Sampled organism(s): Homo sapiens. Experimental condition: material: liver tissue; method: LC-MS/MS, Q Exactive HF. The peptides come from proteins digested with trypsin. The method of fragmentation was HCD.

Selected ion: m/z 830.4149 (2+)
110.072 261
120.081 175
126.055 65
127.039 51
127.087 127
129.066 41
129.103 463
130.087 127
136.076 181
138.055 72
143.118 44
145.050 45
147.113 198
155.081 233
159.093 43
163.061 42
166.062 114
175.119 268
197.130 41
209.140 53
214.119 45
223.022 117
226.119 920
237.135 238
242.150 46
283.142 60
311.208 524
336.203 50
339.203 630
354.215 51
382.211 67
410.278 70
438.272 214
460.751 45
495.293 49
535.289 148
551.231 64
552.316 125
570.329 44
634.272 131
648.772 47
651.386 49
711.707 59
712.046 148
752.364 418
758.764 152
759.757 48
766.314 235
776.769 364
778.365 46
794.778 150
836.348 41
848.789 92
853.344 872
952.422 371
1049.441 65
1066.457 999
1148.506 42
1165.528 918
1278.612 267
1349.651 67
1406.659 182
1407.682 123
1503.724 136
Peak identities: 175.119 -> y1 +R, 551.231 -> y4 +C(+57.02)SQ(+0.98), 766.314 -> y6 +SQ, 853.344 -> y7 +S, 952.422 -> y8 +V, 1066.457 -> y9 +N, 1165.528 -> y10 +V, 1278.612 -> y11 +I, 1349.651 -> y12 +A, 1406.659 -> y13 +G, 1503.724 -> y14 +P, 752.364 -> y14^2, 382.211 -> b5, 495.293 -> b6 +I, 1049.441 -> y9-NH3, 1148.506 -> y10-NH3, 129.103 -> a2, 354.215 -> a5, 127.087 -> internal-PG-CO, 129.066 -> internal-GA, 155.081 -> internal-PG, 197.130 -> internal-VP, 214.119 -> internal-VN, 226.119 -> internal-PGA, 242.150 -> internal-GAI, 339.203 -> internal-PGAI, 438.272 -> internal-PGAIV, 552.316 -> internal-PGAIVN
Sequence: GVPGAIVNVSSQC(+57.02)SQ(+0.98)R
Confidence: 80%
Alternatives: GVPGAIVNVSSQ(+0.98)C(+57.02)SQR (10%)
The peaks do not settle the modification site.